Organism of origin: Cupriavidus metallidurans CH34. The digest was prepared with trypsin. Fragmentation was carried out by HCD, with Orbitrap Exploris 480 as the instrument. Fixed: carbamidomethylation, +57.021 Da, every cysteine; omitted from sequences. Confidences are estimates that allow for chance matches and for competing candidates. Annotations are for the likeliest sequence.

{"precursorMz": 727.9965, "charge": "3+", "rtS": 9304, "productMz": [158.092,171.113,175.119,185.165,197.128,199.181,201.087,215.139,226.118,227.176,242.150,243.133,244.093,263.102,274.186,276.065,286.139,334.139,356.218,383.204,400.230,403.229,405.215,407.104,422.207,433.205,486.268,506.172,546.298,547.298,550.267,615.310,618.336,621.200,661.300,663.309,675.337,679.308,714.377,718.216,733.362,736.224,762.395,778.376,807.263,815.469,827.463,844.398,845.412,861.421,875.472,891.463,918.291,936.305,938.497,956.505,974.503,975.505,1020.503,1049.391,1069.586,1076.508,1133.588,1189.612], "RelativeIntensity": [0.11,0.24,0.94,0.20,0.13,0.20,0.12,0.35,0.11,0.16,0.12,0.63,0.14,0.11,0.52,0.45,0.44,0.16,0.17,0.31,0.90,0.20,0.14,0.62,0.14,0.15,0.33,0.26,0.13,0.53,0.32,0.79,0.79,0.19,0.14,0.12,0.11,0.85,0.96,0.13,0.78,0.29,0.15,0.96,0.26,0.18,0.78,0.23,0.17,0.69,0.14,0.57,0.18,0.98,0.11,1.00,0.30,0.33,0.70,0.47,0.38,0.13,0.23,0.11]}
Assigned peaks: {"y(1)+": 175.119, "y(2)+": 274.186, "y(3)+": 403.229, "y(4)+": 550.267, "y(5)+": 679.308, "y(6)+": 778.376, "y(7)+": 891.463, "y(8)+": 1020.503, "y(9)+": 1133.588, "b(2)+": 276.065, "b(3)+": 407.104, "b(4)+": 506.172, "b(5)+": 621.200, "b(6)+": 736.224, "b(7)+": 807.263, "b(8)+": 936.305, "b(9)+": 1049.391, "y(1)-NH3+": 158.092, "y(4)-CH4SO+": 486.268, "y(5)-CH4SO+": 615.310, "y(5)-H2O+": 661.300, "y(6)-CH4SO+": 714.377, "y(7)-CH4SO+": 827.463, "y(8)-CH4SO+": 956.505, "y(9)-CH4SO+": 1069.586, "b(6)-H2O+": 718.216, "b(8)-H2O+": 918.291, "ELL internal": 356.218}
Call: CDMVDDAELLELVEM[+15.9949]EVR
ID confidence: 99%
Modifications: oxidation on M15; Monoisotopic mass: 2180.9640 Da; Error: +1.7 ppm; Bonds covered: 16 of 17; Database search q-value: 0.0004; Protein: Elongation factor Tu (tuf1, Q1LI13); Neutral mass: 2180.968 Da
Apparently also in the isolation window: VADFIETTDTLLQDAFPGAR/3 at m/z 727.37, with b(2)+ 171.113, b(3)+ 286.139, y(4)+ 400.230, b(4)+ 433.205, y(5)+ 547.298, y(6)+ 618.336, b(6)+ 675.337, y(7)+ 733.362, y(8)+ 861.421, y(9)+ 974.503